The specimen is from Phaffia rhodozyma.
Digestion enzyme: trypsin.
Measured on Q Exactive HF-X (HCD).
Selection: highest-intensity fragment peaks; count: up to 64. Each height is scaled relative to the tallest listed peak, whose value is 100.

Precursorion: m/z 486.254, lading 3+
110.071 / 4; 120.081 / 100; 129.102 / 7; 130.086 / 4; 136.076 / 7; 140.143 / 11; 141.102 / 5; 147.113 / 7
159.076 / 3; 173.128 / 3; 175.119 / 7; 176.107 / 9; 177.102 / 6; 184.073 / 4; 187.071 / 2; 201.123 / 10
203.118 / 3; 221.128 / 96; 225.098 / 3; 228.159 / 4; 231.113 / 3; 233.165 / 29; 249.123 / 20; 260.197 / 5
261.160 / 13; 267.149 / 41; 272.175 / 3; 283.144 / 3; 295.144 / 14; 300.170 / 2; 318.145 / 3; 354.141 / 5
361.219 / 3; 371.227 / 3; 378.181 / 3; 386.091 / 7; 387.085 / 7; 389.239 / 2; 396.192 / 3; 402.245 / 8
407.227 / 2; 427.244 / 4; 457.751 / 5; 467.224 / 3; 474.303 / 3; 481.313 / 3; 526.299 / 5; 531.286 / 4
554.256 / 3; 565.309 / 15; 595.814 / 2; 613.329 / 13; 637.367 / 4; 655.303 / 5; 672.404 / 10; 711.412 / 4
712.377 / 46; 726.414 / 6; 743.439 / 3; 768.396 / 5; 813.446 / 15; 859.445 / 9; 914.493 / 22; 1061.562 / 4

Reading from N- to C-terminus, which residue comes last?
Lysine, written K.

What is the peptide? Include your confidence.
{"TFFFTSISHELK": 0.99}

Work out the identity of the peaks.
147.113 y1
260.197 y2
389.239 y3
526.299 y4
613.329 y5
726.414 y6
813.446 y7
407.227 y7++
914.493 y8
457.751 y8++
1061.562 y9
531.286 y9++
249.123 b2
396.192 b3
129.102 y1-H2O
130.086 y1-NH3
371.227 y3-H2O
595.814 y10-H2O++
231.113 b2-H2O
378.181 b3-H2O
221.128 a2
173.128 SI-CO internal
201.123 SI internal
225.098 SH internal
267.149 FF-CO internal
295.144 FF internal
354.141 SHE internal
467.224 ISHE internal
110.071 imm H
120.081 imm F
Further peaks fit a co-eluting peptide: LFFYLNR, charge 2, m/z 486.77; its peaks: y1 175.119, b2 261.160, y3 402.245, y4 565.309, y5 712.377, y6 859.445